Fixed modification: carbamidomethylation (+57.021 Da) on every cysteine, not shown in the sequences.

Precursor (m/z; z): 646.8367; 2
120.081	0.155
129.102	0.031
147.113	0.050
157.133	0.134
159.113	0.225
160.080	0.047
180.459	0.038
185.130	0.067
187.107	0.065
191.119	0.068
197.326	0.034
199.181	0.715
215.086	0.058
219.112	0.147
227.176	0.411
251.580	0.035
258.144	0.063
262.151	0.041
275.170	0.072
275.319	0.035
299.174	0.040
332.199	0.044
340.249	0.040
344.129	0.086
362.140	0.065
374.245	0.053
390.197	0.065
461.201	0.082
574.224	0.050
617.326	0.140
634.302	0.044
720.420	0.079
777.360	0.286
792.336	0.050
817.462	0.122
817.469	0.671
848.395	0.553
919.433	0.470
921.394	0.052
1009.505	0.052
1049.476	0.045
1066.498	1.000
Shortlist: {"IIFAACNLDQK": "99%"}
Modifications: only the fixed ones | Formula: C57H93N15O17S | Calculated mass: 1291.6595 Da | Cleavages seen: 8 of 10 | Precursor neutral mass: 1291.659 Da | Residues whose order the peaks leave open: N7-L8
Peak labels: y1 147.11 | y2 275.17 | y3 390.20 | y5 617.33 | y6 777.36 | y7 848.40 | y8 919.43 | y9 1066.50 | b2 227.18 | b3 374.25 | y1-18 129.10 | y2-17 258.14 | y9-17 1049.48 | a2 199.18 | FA-28 internal 191.12 | FA internal 219.11 | IFA internal 332.20 | Imm-F 120.08

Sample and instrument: The study covers Spodoptera frugiperda and Trichoplusia ni. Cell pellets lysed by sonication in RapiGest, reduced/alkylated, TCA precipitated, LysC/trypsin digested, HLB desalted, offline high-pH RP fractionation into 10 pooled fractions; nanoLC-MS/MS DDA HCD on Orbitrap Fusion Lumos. Conditions of this sample: strain: High Five; material: cells; extract: tryptic peptides, high pH reversed-phase prefractionated; method: MaxQuant Andromeda peak list, HCD FTMS. Peptides were generated by digestion with trypsin. Fragment m/z values are singly charged equivalents where a charge could be assigned, and as recorded otherwise.